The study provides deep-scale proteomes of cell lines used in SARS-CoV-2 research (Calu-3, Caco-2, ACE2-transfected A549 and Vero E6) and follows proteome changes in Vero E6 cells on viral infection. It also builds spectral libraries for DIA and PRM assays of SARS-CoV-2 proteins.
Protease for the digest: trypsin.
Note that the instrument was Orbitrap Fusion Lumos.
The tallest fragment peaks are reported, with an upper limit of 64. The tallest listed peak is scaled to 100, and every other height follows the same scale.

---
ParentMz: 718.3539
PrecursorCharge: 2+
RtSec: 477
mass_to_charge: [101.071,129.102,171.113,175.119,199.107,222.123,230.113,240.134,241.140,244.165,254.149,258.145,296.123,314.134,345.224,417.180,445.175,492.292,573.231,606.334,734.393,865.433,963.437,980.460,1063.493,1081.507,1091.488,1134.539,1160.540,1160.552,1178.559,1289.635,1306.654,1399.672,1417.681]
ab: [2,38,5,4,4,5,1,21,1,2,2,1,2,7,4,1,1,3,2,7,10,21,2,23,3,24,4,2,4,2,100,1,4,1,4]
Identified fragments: imm(Q) = 101.071, int GL = 171.113, y1+ = 175.119, int PT = 199.107, b2-H2O+ = 240.134, b2+ = 258.145, int PTD-H2O = 296.123, int PTD = 314.134, y3+ = 345.224, int PTDM = 445.175, y4+ = 492.292, int PTDMQ = 573.231, y5+ = 606.334, y6+ = 734.393, y7+ = 865.433, y8-NH3+ = 963.437, y8+ = 980.460, y9-H2O+ = 1063.493, y9+ = 1081.507, b9+ = 1091.488, y10-H2O+ = 1160.552, y10+ = 1178.559, y11-NH3+ = 1289.635, y11+ = 1306.654
Rank 1: EKPTDMQNFGLR
Estimated confidence: high
Mods: none
Mass error: +0.5 ppm
Residues whose order the peaks leave open: G10-L11